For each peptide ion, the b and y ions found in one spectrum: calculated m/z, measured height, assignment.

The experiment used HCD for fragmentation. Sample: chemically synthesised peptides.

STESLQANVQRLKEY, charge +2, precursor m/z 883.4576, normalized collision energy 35
> [189.087:48] <b2>
> [318.130:21] <b3>
> [405.162:41] <b4>
> [439.219:17] <y3>
> [525.291:14] <y8^2>
> [552.303:8] <y4>
> [708.404:19] <y5>
> [792.921:19] <b14^2>
> [836.462:36] <y6>
> [935.531:26] <y7>
> [1049.574:67] <y8>
> [1120.611:100] <y9>
> [1214.612:19] <b11>
> [1248.670:93] <y10>
> [1327.696:9] <b12>
> [1361.754:21] <y11>
> [1448.786:19] <y12>

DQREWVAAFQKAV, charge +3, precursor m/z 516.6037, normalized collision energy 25
> [118.086:28] <y1>
> [189.123:6] <y2>
> [244.093:4] <b2>
> [296.676:29] <y5^2>
> [317.218:21] <y3>
> [332.195:21] <y6^2>
> [358.162:36] <b5^2>
> [367.713:38] <y7^2>
> [400.194:2] <b3>
> [407.696:48] <b6^2>
> [417.248:7] <y8^2>
> [443.214:54] <b7^2>
> [445.277:34] <y4>
> [478.733:24] <b8^2>
> [510.287:2] <y9^2>
> [529.237:8] <b4>
> [552.267:3] <b9^2>
> [592.345:77] <y5>
> [616.296:2] <b10^2>
> [652.859:5] <y11^2>
> [663.382:82] <y6>
> [680.344:3] <b11^2>
> [715.316:68] <b5>
> [715.862:34] <b12^2>
> [716.888:5] <y12^2>
> [734.420:100] <y7>
> [814.384:63] <b6>
> [833.488:5] <y8>
> [885.421:25] <b7>
> [956.458:14] <b8>
> [1103.527:1] <b9>
> [1231.585:2] <b10>

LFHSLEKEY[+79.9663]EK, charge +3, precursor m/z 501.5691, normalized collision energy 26
> [147.113:2] <y1>
> [261.160:8] <b2>
> [388.665:5] <y5^2>
> [398.219:5] <b3>
> [485.251:1] <b4>
> [492.761:2] <b8^2>
> [509.728:2] <y7^2>
> [519.185:5] <y3>
> [553.244:19] <y8^2>
> [598.335:1] <b5>
> [614.276:2] <b9^2>
> [621.774:100] <y9^2>
> [648.228:6] <y4>
> [678.797:5] <b10^2>
> [695.308:39] <y10^2>
> [727.377:4] <b6>
> [776.323:3] <y5>
> [1018.449:2] <y7>
> [1105.481:3] <y8>

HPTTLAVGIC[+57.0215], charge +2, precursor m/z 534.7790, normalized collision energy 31
> [179.048:100] <y1>
> [235.119:11] <b2>
> [292.133:10] <y2>
> [311.171:2] <b6^2>
> [349.154:6] <y3>
> [360.706:2] <b7^2>
> [389.216:6] <b8^2>
> [448.222:3] <y4>
> [550.298:4] <b5>
> [621.336:14] <b6>
> [720.404:10] <b7>
> [777.425:36] <b8>
> [890.509:20] <b9>

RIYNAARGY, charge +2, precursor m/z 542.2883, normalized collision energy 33
> [182.081:26] <y1>
> [239.103:55] <y2>
> [270.192:11] <b2>
> [423.241:89] <b7^2>
> [433.256:11] <b3>
> [451.751:17] <b8^2>
> [466.241:16] <y4>
> [537.278:19] <y5>
> [547.299:33] <b4>
> [618.336:57] <b5>
> [651.321:43] <y6>
> [689.373:81] <b6>
> [814.384:100] <y7>
> [927.468:77] <y8>

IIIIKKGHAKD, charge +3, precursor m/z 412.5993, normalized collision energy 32
> [134.045:5] <y1>
> [227.175:72] <b2>
> [235.622:1] <y4^2>
> [262.140:26] <y2>
> [264.132:1] <y5^2>
> [328.180:2] <y6^2>
> [333.177:15] <y3>
> [340.259:4] <b3>
> [392.227:45] <y7^2>
> [448.769:65] <y8^2>
> [470.236:8] <y4>
> [505.311:100] <y9^2>
> [527.257:33] <y5>
> [561.853:42] <y10^2>
> [655.352:51] <y6>
> [783.447:74] <y7>
> [896.531:34] <y8>
> [1009.615:2] <y9>